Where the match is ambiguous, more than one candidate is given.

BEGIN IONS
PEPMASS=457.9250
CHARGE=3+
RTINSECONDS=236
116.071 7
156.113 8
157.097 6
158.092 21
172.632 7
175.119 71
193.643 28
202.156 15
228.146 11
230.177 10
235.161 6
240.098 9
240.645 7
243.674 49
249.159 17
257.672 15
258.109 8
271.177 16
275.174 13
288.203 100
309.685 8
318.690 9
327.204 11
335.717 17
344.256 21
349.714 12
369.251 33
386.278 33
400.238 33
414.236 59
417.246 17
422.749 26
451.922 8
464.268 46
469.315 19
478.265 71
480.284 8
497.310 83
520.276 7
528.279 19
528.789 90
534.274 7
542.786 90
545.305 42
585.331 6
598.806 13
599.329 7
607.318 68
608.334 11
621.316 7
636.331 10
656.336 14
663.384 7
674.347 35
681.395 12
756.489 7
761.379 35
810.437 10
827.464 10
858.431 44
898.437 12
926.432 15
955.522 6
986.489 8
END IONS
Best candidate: [TMT6plex]-RQPSEQELR [confident, 99%]
Theoretical neutral mass: 1370.7469 Da
Fragment assignments:
y1-NH3 158.09
y1 175.12
b1^2+ 193.64
int EQ-H2O 240.10
b2-NH3^2+ 249.16
b2^2+ 257.67
int EQ 258.11
y2-NH3 271.18
y2 288.20
b4^2+ 349.71
b1 386.28
b5^2+ 414.24
y3 417.25
p-H2O^3+ 451.92
b6^2+ 478.27
b2-NH3 497.31
y4-NH3 528.28
b7-NH3^2+ 534.27
b7^2+ 542.79
y4 545.31
b8^2+ 599.33
y5-H2O 656.34
y5 674.35
b4-NH3 681.40
y6 761.38
b5-NH3 810.44
b5 827.46
y7 858.43
b6 955.52
y8 986.49

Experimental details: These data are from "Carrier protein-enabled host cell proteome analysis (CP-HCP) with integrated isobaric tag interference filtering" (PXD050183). The sample was sourced from Escherichia coli. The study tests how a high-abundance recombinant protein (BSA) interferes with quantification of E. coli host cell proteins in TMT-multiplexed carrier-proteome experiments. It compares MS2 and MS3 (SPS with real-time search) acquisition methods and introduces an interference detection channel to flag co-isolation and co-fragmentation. DH5-alpha E. coli grown in LB, lysed, trypsin-digested, TMT-labelled and multiplexed with varying carrier proteome and BSA; analysed on Orbitrap Fusion by data-dependent MS2 or SPS-MS3 with real-time search. Recorded for this sample: strain: DH5-alpha; material: cell lysate digest; medium: LB broth. Digestion of the proteins employed trypsin. MS/MS on Orbitrap Fusion, fragmentation by HCD.